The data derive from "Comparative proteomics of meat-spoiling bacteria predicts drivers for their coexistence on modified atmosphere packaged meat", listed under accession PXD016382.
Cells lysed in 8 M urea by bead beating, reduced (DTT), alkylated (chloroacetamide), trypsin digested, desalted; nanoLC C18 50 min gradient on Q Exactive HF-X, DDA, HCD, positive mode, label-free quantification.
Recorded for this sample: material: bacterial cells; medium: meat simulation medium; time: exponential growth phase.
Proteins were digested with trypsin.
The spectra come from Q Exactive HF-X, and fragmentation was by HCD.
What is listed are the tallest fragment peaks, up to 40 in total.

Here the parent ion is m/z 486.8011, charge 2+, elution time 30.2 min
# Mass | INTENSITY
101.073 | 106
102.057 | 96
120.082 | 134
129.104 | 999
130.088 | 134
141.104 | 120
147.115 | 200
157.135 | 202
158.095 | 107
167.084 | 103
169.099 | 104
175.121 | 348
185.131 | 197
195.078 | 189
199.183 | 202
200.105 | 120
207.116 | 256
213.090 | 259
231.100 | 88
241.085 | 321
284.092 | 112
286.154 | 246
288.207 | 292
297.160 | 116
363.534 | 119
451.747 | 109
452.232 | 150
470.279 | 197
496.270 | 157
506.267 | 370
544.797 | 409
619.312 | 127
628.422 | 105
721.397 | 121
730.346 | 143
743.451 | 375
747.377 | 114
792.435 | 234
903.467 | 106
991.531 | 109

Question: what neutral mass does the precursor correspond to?
Evaluating 2 × (m/z − 1.00728) gives 971.588 Da.

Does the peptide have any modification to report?
Nope.

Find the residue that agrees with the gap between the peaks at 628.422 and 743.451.
For a gap of 115.029, the match is aspartate (D), with residue mass 115.027.

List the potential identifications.
TKDQIVIR [confident, 99%]

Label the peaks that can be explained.
- y6, 743.451
- y1, 175.121
- y2, 288.207
- y1-NH3, 158.095
- y5, 628.422

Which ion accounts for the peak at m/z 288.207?
The identity of the m/z 288.207 peak is y2: the last 2 residues (IR), charge 1+.

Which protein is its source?
PRD domain-containing protein (KIJ07_00770, A0ABS7V1J5, Leuconostoc gelidum), residues 107 to 114.

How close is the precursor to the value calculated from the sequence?
By calculation the m/z is 486.7955, which means an error of +11.6 ppm.

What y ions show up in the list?
y1, y2, y5 and y6.